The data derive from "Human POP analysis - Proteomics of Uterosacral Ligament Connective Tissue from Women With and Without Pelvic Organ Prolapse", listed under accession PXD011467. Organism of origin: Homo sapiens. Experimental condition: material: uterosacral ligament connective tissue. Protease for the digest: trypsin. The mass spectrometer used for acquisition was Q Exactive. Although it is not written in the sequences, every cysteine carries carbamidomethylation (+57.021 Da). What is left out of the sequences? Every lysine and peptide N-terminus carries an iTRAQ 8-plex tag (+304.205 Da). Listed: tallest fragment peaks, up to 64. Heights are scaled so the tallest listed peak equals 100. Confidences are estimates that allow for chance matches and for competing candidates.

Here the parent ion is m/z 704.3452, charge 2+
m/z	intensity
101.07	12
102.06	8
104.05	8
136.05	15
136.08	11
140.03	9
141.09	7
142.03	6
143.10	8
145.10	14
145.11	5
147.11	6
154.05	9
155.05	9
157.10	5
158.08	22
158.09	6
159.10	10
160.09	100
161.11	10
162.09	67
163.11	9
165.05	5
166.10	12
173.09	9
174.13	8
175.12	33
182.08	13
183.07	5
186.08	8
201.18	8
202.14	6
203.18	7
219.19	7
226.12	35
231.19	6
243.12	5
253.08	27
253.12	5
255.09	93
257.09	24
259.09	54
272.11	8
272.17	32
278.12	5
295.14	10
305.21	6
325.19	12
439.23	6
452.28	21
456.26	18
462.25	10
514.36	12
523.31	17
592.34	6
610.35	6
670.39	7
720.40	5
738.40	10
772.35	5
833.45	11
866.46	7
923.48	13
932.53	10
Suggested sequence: FASQQGMTAY - 90%
Formula: C55[13C]7H94N15[15N]O19S; Monoisotopic mass: 1406.6807 Da; Precursor mass error: -3.4 ppm; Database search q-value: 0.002; Protein match: Calponin-1 (CNN1, P51911); Taxon: Homo sapiens; Observed mass: 1406.676 Da
Ion assignments:
101.07	12	immonium Q
102.06	8	?
104.05	8	immonium M
136.05	15	?
136.08	11	immonium Y
140.03	9	?
141.09	7	?
142.03	6	?
143.10	8	?
145.10	14	?
145.11	5	?
147.11	6	?
154.05	9	?
155.05	9	?
157.10	5	?
158.08	22	?
158.09	6	?
159.10	10	?
160.09	100	?
161.11	10	?
162.09	67	?
163.11	9	?
165.05	5	?
166.10	12	?
173.09	9	?
174.13	8	?
175.12	33	?
182.08	13	y1
183.07	5	?
186.08	8	?
201.18	8	?
202.14	6	?
203.18	7	?
219.19	7	?
226.12	35	?
231.19	6	?
243.12	5	?
253.08	27	?
253.12	5	y2
255.09	93	?
257.09	24	?
259.09	54	?
272.11	8	?
272.17	32	?
278.12	5	?
295.14	10	?
305.21	6	whole tag
325.19	12	?
439.23	6	?
452.28	21	b1
456.26	18	?
462.25	10	?
514.36	12	?
523.31	17	b2
592.34	6	b3-H2O
610.35	6	b3
670.39	7	?
720.40	5	b4-H2O
738.40	10	b4
772.35	5	?
833.45	11	?
866.46	7	b5
923.48	13	b6
932.53	10	?